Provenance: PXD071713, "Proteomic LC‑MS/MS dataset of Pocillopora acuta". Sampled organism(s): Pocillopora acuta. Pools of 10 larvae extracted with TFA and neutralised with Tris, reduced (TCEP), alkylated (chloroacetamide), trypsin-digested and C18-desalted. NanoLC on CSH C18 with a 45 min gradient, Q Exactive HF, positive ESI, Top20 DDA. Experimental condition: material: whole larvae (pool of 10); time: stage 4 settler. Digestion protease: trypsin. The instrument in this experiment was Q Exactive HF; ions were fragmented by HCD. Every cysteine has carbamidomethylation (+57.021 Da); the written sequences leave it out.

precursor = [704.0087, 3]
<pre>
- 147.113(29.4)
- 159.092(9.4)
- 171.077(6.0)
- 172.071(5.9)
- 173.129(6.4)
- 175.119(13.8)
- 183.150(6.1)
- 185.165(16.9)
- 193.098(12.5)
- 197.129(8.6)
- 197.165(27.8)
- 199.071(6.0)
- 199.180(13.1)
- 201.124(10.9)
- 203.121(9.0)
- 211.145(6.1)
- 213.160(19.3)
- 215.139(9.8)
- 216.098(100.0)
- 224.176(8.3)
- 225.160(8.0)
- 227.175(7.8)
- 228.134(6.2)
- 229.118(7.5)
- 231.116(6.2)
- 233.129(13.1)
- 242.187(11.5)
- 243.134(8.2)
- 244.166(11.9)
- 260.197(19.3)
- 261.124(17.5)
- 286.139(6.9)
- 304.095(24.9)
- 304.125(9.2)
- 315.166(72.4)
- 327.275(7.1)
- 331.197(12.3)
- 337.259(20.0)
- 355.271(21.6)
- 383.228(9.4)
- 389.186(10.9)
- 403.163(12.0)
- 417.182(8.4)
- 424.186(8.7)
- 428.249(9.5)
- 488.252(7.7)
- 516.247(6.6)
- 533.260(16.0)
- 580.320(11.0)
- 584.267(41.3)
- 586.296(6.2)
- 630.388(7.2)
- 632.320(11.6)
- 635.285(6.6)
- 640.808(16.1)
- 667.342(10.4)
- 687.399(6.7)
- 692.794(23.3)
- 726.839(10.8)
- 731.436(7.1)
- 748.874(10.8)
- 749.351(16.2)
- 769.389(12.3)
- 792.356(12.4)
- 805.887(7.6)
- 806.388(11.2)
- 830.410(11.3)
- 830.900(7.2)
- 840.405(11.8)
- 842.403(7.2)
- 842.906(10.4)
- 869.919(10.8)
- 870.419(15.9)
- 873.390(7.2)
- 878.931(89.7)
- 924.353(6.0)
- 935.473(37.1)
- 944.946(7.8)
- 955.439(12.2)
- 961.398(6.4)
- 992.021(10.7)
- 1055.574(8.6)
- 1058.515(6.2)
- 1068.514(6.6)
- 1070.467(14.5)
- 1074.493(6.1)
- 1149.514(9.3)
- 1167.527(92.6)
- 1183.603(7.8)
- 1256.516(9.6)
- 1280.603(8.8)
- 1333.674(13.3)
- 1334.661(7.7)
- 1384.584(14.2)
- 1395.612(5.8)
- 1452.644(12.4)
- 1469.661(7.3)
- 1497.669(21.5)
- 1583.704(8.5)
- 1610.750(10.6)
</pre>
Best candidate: TNVIVMGDLPDDAHVSDSPK
Posterior probability: 99%
Share of listed intensity explained: 41%
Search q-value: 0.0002
Residues whose order the peaks leave open: T1-N2, S16-D17
Ions assigned: 147.11: y1, 199.07: b2-NH3, 216.10: b2, 244.17: y2, 286.14: internal GDL, 304.10: internal MGD, 315.17: b3, 331.20: y3, 403.16: internal VMGD, 417.18: internal MGDL, 428.25: b4, 533.26: y5, 584.27: y11^2, 632.32: y6, 640.81: y12^2, 726.84: y14^2, 769.39: y7, 792.36: y15^2, 830.41: b8, 840.41: y8, 955.44: y9, 1070.47: y10, 1149.51: y11-H2O, 1167.53: y11, 1280.60: y12, 1395.61: y13, 1452.64: y14, 1583.70: y15